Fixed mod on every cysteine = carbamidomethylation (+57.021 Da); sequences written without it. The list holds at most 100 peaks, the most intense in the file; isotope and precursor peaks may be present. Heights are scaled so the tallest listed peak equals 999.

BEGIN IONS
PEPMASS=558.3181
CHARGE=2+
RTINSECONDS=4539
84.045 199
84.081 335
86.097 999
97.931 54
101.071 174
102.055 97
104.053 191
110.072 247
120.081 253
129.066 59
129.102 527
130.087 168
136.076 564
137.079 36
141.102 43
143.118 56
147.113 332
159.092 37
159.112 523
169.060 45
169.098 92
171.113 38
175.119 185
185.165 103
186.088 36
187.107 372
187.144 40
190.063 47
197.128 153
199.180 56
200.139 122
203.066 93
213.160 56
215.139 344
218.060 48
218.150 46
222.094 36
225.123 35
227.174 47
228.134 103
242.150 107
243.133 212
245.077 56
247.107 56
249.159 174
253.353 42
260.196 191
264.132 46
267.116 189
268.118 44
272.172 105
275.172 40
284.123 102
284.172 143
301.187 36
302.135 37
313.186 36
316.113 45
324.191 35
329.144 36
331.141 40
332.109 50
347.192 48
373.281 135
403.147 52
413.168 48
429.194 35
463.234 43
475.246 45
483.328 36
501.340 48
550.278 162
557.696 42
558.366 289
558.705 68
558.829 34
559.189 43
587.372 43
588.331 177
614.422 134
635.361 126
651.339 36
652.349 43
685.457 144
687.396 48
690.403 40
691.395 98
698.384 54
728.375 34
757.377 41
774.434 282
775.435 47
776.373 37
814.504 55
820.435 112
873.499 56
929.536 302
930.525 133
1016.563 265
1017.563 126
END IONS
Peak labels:
147.113 → y1 +K
218.150 → y2 +A
347.192 → y3 +E
475.246 → y4 +Q
588.331 → y5 +L
687.396 → y6 +V
774.434 → y7 +S
873.499 → y8 +V
243.133 → b2 +EL
129.102 → y1-H2O
130.087 → y1-NH3
200.139 → y2-H2O
225.123 → b2-H2O
324.191 → b3-H2O
102.055 → a1
215.139 → a2
329.144 → int(QEA)
84.045 → imm. E-H2O
84.081 → imm. K-NH3
86.097 → imm. L/I
101.071 → imm. Q
775.435 → y7 M+1
Call: ELVSVLQEAK (very high, 99%)
Mods: none
Chemical formula: C49H86N12O17
Monoisotopic mass: 1114.6234 Da
Precursor error: -1.6 ppm
Explained intensity: 35%
Measured neutral mass: 1114.622 Da
Order taken from the database: E1-L2

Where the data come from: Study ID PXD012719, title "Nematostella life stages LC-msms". Species: Nematostella vectensis. Proteins were digested with trypsin. The peptide ions were fragmented by HCD; the mass spectrometer was Q Exactive.